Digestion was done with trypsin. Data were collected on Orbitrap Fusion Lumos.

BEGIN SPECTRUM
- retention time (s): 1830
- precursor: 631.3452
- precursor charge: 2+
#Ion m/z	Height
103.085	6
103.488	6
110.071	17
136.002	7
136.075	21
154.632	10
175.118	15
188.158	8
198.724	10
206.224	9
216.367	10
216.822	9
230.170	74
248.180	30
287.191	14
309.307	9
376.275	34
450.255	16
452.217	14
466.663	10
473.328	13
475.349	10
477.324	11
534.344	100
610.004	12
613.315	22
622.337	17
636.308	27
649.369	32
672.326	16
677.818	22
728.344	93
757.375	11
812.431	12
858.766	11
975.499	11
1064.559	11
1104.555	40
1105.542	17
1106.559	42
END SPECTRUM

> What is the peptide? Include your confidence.
1) (tmt)-GYYN(deam)GTK(tmt), 0.99

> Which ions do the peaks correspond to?
| m/z | ion |
|---|---|
| 376.275 | y1 |
| 477.324 | y2 |
| 534.344 | y3 |
| 649.369 | y4 |
| 812.431 | y5 |
| 975.499 | y6 |
| 287.191 | b1 |
| 450.255 | b2 |
| 613.315 | b3 |
| 728.344 | b4 |
| 622.337 | p-H2O++ |
| 136.075 | imm. Y |
| 230.170 | tag ion |

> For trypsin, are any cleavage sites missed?
No missed cleavages.

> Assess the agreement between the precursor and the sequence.
The mass error is +0.2 ppm, as the calculated m/z is 631.3451.

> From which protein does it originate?
Peptidyl-prolyl cis-trans isomerase (PPIL1, A0ABI7Z254), residues 46 to 52.

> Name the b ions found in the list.
b1, b2, b3 and b4.